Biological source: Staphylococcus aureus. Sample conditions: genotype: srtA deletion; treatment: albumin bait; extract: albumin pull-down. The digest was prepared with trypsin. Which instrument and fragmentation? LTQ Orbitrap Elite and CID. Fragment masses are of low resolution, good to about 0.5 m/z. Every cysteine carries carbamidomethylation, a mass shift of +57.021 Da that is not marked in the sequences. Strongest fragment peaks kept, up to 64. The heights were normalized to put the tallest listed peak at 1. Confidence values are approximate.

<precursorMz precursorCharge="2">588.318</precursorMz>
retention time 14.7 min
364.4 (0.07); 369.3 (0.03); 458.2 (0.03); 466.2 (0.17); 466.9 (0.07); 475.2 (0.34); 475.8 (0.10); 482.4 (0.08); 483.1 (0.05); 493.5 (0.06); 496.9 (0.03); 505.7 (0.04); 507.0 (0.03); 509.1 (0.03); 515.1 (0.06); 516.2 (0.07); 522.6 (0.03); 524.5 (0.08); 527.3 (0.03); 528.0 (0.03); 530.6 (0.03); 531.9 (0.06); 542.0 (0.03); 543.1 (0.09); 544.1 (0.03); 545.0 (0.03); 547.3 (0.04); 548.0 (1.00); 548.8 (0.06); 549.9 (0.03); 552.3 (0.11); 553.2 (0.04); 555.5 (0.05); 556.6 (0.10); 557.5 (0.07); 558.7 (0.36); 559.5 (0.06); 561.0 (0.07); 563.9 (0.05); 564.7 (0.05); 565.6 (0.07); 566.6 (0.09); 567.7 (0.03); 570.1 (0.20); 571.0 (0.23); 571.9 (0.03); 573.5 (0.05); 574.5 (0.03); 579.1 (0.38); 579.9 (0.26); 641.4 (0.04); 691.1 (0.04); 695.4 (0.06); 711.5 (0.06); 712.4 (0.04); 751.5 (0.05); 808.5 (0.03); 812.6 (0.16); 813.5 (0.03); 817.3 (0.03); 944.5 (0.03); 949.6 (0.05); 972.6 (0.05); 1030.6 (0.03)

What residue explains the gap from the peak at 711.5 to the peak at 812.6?
Here the gap is 101.1, a match for threonine (T) with its residue mass of 101.0.

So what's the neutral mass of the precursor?
A neutral mass of 1174.621 Da follows from (m/z − 1.00728) × 2.

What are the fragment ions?
y3 +HGR 369.3 | y4 +I 482.4 | y6 +ND 711.5 | y7 +T 812.6 | y8 +H 949.6 | y8^2+ 475.2 | b3 +ILH 364.4 | b8 944.5 | y8-H2O^2+ 466.2 | parent-H2O^2+ 579.1 | y7 iso1 813.5

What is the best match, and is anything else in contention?
ILHTNDIHGR
Assignment confidence: confident

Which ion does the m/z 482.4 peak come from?
You are looking at y4 at m/z 482.4, which corresponds to the last 4 residues (IHGR), charge 1+.

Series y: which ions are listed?
y3, y4, y6, y7 and y8.